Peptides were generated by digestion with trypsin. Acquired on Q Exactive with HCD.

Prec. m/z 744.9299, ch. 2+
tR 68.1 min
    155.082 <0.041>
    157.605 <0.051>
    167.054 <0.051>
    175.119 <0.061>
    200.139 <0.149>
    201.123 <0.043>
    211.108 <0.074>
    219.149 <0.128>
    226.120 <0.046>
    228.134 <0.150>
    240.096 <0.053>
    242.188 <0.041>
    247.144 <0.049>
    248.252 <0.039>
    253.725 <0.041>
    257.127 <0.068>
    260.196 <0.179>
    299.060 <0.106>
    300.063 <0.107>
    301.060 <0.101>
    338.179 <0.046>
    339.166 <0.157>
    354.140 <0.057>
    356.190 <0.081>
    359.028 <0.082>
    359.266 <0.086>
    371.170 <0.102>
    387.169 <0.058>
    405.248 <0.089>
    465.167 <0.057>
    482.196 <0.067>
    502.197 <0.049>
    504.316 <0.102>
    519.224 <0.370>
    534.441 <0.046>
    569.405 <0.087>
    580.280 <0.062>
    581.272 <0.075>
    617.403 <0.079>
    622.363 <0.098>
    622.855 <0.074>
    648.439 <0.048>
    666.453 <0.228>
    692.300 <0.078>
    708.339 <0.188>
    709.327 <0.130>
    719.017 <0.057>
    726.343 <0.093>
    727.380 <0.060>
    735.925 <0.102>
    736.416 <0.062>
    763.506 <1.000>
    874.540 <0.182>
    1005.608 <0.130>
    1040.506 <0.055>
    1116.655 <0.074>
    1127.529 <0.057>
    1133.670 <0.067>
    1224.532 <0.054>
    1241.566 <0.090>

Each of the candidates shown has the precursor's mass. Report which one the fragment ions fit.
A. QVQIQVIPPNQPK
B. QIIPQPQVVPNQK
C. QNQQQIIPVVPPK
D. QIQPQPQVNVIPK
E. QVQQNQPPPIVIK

Selected: E, QVQQNQPPPIVIK.

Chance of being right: 99%
Peaks accounted for:
- y2, 260.196
- y3, 359.266
- y5, 569.405
- y6, 666.453
- y7, 763.506
- y9, 1005.608
- y10, 1133.670
- b2, 228.134
- b3, 356.190
- b6, 726.343
- y8-NH3, 874.540
- y10-NH3, 1116.655
- y11-NH3 2+, 622.855
- b2-NH3, 211.108
- b3-H2O, 338.179
- b3-NH3, 339.166
- b5-H2O, 580.280
- b5-NH3, 581.272
- b6-H2O, 708.339
- b6-NH3, 709.327
- a2, 200.139
- precursor-H2O 2+, 735.925
- precursor-NH3 2+, 736.416
- internal QP, 226.120
- internal PPPI, 405.248
- internal PPPIV, 504.316
- internal PPPIVI, 617.403